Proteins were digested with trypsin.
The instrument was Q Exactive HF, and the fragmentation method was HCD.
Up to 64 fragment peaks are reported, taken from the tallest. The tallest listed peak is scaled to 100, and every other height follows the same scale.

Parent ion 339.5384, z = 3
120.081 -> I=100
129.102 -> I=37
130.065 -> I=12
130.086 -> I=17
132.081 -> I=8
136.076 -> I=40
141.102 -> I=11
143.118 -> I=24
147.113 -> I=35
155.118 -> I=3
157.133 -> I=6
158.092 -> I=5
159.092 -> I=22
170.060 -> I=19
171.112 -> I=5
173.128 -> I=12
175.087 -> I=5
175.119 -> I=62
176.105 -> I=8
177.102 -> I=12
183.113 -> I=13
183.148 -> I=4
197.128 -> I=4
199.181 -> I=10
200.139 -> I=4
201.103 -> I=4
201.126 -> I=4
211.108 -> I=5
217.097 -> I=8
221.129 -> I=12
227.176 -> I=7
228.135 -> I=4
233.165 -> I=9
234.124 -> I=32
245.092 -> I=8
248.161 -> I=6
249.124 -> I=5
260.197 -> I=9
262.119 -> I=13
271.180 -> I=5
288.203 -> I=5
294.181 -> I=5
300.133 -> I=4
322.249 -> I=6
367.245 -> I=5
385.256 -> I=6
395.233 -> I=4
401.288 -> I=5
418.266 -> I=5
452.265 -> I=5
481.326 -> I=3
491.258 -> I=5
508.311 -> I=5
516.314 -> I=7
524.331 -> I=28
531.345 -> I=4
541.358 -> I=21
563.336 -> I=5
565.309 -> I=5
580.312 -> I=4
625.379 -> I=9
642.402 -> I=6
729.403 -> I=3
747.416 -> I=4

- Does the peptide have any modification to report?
  None to report.

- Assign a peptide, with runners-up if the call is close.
  INFTPLRR, 0.99

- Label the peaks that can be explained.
  175.119,y1
541.358,y4
271.180,y4²⁺
642.402,y5
395.233,y6²⁺
452.265,y7²⁺
228.135,b2
158.092,y1-NH3
524.331,y4-NH3
625.379,y5-NH3
211.108,b2-NH3
200.139,a2
367.245,internal PLR
120.081,Imm-F

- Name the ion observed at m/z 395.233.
  You are looking at y6²⁺ at m/z 395.233, which corresponds to the last 6 residues (FTPLRR), charge 2+.

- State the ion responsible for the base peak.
  What appears at m/z 120.081 is Imm-F, namely the immonium ion of phenylalanine.